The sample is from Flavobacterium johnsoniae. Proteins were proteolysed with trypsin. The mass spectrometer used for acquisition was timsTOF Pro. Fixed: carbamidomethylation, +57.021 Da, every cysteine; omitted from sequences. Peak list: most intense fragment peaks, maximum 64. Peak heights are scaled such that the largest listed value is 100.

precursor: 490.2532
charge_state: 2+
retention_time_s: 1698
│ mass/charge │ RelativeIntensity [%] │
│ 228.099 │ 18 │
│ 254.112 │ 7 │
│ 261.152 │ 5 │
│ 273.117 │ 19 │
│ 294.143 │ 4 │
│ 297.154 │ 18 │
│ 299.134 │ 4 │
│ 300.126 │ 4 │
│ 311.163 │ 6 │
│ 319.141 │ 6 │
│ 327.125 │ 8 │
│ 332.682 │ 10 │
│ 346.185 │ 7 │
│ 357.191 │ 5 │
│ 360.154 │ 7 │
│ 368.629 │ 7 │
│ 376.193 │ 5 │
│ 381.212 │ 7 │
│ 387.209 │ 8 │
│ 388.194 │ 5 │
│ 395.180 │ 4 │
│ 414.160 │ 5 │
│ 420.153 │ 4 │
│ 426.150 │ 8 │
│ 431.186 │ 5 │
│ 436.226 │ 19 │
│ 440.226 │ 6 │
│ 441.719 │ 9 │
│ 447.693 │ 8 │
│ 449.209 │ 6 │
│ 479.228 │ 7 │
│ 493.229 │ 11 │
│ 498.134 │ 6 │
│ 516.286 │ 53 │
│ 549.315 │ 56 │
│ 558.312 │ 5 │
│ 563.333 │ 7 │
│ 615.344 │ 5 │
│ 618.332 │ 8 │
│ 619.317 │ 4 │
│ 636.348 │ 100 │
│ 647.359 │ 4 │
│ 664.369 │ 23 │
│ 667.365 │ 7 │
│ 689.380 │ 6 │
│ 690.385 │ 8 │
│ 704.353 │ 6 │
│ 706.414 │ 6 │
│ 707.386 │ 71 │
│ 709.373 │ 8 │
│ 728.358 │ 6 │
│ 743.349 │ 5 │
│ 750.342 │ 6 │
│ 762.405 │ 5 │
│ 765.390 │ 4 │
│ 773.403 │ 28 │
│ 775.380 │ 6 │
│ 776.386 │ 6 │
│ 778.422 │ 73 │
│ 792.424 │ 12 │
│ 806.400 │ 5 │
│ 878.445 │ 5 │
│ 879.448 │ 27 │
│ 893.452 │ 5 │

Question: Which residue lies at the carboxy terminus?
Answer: R, that is, arginine.

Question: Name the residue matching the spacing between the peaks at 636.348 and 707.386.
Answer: Observed 71.038, residue mass 71.037, matched to alanine (A).

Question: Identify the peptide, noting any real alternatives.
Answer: SNAASINFR, probability 99%

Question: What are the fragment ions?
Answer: y3 436.226, y4 549.315, y5 636.348, y6 707.386, y7 778.422, b3 273.117, b5 431.186, y5-H2O 618.332, y5-NH3 619.317, y6-H2O 689.380, b4-NH3 327.125, b5-NH3 414.160

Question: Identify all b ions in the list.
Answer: b3 and b5.